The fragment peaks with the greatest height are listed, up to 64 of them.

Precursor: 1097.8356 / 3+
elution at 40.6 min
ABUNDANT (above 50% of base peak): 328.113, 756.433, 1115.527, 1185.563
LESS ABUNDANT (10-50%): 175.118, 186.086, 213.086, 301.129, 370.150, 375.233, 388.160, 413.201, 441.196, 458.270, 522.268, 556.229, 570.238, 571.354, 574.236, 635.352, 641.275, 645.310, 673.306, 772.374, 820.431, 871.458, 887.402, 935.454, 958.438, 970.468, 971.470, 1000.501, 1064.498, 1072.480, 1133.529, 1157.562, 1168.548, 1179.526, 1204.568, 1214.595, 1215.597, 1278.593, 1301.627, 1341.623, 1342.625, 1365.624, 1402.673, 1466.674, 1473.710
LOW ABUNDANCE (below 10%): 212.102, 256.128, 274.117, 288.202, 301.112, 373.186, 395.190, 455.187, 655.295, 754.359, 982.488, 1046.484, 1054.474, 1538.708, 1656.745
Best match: YHSWVVDANLPDDLEATSVDEN(+0.98)GQIM(+15.99)SLR
Reliability: 0.99
Mods: deamidation on N22 and oxidation on M26
Monoisotopic mass: 3290.5038 Da
Mass error: -5.7 ppm
Matched intensity: 86%
Backbone bonds with an ion: 21 of 28
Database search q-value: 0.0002
Species: Flavobacterium johnsoniae
Observed mass: 3290.485 Da
Stretches of unproven order: Y1-H2, P11-A16, G23-Q24
Labelled peaks:
175.118: y1
186.086: int. AN
213.086: int. PD
274.117: int. SW
288.202: y2
301.112: int. DAN
301.129: b2
328.113: int. PDD
370.150: b3-18
373.186: int. SWV
375.233: y3
388.160: b3
441.196: int. LPDD
458.270: y4-64
522.268: y4
556.229: b4-18
570.238: int. PDDLE
571.354: y5-64
574.236: b4
635.352: y5
641.275: int. PDDLEA
645.310: a5
655.295: b5-18
673.306: b5
754.359: b6-18
756.433: y7-64
772.374: b6
820.431: y7
871.458: y8-64
887.402: b7
935.454: y8
958.438: b8
1000.501: y9-64
1046.484: y9-18
1054.474: b9-18
1064.498: y9
1072.480: b9
1115.527: y10-64
1157.562: a10
1179.526: y10
1185.563: b10
1214.595: y11-64
1215.597: y11-64 iso1
1278.593: y11
1301.627: y12-64
1365.624: y12
1402.673: y13-64
1466.674: y13
1473.710: y14-64

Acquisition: This sample is of Flavobacterium johnsoniae UW101 origin. Recorded for this sample: strain: UW101; material: soluble fraction; extract: SDS-PAGE gel bands, trypsin digest. Peptides were generated by digestion with trypsin. Acquisition instrument: Orbitrap Fusion Lumos.